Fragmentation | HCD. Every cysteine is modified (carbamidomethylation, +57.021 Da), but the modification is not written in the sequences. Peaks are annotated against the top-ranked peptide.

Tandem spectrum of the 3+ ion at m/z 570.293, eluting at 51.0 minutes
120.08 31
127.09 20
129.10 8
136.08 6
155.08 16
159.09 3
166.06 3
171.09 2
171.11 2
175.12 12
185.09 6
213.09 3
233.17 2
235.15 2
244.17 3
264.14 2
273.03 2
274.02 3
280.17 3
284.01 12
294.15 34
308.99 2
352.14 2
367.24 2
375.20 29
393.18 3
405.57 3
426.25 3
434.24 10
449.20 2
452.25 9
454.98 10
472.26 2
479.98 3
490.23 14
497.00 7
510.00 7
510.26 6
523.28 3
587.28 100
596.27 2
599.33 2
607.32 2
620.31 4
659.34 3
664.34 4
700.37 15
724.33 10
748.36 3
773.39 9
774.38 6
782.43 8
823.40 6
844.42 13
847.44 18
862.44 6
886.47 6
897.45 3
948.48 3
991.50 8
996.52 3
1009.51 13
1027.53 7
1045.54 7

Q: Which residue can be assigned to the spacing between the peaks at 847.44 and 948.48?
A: The step is 101.04; threonine (T) has residue mass 101.05 and matches it.

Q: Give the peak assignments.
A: y1 = 175.12, y3 = 375.20, y4 = 490.23, y5 = 587.28, y5^2 = 294.15, y6 = 700.37, y7 = 847.44, y8 = 948.48, y9 = 1045.54, y9^2 = 523.28, b2 = 155.08, b5 = 452.25, b7 = 664.34, b9 = 862.44, b10 = 1009.51, y9-H2O = 1027.53, y11-H2O^2 = 620.31, b5-H2O = 434.24, b9-H2O = 844.42, b10-H2O = 991.50, a2 = 127.09, int. PS = 185.09, int. PD = 213.09, int. PSLPD = 510.26, int. PPSLPD = 607.32, Imm-F = 120.08

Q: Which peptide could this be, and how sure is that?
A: GPPSLPDPTFLPDAER 99%

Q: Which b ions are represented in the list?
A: b2, b5, b7, b9 and b10.

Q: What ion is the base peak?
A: The m/z 587.28 peak is y5, meaning the last 5 residues (PDAER), charge 1+.